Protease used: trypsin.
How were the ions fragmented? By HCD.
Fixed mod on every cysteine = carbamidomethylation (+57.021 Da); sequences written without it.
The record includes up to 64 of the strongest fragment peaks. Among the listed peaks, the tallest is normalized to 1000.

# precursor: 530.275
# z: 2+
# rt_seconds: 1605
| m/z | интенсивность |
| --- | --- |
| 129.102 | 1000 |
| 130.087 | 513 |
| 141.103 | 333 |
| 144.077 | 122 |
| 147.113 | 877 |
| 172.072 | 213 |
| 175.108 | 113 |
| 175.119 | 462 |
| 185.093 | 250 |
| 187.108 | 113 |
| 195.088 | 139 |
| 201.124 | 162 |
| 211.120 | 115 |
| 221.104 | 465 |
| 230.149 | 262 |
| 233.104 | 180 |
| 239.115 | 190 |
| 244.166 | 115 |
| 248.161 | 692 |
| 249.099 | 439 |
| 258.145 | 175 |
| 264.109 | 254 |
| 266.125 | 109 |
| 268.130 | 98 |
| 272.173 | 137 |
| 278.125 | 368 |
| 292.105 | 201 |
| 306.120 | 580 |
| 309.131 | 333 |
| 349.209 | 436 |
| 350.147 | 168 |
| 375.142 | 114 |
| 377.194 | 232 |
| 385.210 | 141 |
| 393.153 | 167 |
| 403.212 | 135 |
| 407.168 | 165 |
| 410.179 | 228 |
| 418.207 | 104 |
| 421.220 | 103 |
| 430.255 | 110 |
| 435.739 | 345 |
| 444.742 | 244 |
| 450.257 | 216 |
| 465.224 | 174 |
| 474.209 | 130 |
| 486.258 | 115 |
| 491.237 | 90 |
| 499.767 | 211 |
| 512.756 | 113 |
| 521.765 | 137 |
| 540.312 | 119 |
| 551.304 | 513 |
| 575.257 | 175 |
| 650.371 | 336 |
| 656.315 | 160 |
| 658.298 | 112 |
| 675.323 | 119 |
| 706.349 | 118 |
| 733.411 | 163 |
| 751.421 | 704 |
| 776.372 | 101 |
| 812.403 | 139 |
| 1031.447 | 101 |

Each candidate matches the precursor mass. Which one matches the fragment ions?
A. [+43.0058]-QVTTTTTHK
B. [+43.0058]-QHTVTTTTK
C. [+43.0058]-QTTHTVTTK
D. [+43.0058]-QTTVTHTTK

Option: B; peptide: [+43.0058]-QHTVTTTTK. Matched b and y fragment ions: 6 for A, 11 for B, 6 for C and 7 for D.

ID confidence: 0.99
Fragment ions:
129.102,y1-H2O
130.087,y1-NH3
144.077,a1
147.113,y1
172.072,b1
201.124,internal-TV
211.120,internal-HT-CO
221.104,internal-HT-H2O
230.149,y2-H2O
239.115,internal-HT
248.161,y2
292.105,b2-NH3
309.131,b2
349.209,y3
393.153,b3-NH3
410.179,b3
435.739,y8-H2O++
444.742,y8++
450.257,y4
491.237,b4-H2O
521.765,precursor-NH3++
551.304,y5
650.371,y6
733.411,y7-H2O
751.421,y7